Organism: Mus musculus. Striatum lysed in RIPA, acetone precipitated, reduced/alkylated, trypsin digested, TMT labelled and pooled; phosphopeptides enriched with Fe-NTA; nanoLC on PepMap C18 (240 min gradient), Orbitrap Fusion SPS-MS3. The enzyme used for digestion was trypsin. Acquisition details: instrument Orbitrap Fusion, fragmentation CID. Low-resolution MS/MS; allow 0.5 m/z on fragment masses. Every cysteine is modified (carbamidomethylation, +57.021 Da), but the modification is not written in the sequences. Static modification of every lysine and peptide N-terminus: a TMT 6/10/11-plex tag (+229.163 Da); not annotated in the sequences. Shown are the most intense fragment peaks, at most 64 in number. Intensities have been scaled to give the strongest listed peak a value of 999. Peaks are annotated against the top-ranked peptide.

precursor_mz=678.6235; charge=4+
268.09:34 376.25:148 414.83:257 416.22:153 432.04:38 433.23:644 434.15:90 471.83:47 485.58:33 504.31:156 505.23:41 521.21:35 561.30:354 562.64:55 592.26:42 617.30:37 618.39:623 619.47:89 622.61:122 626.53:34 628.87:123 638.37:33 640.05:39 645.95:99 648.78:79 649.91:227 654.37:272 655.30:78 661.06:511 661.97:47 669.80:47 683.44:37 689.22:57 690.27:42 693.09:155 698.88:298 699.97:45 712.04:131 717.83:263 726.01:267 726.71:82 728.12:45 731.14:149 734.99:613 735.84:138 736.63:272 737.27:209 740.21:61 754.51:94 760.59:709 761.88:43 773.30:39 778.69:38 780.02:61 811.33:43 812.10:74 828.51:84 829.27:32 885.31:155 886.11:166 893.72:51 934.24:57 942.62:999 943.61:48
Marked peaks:
ion	m/z
y1 +K	376.25
y2 +G	433.23
y3 +A	504.31
y4 +G	561.30
y5 +G	618.39
y7 +PL	828.51
y7++	414.83
y8++ +N	471.83
y11++ +PGF	622.61
b6++	592.26
b11++	812.10
b12++ +F	885.31
y2-NH3	416.22
b13-H3PO4++	893.72
y8 or b13++	942.62
p-H3PO4++++	654.37
y2 iso1	434.15
y3 iso1	505.23
y5 iso1	619.47
Putative peptide: KSQS[Phospho]VDITAPGFNPLGGAGK (more likely than not); else KS[Phospho]QSVDITAPGFNPLGGAGK (less likely)
Too few site-determining ions to place the modification firmly.
Protein: Oxidation resistance protein 1 (Oxr1, Q4KMM3)
Protein positions: 12-31
Observed mass: 2710.465 Da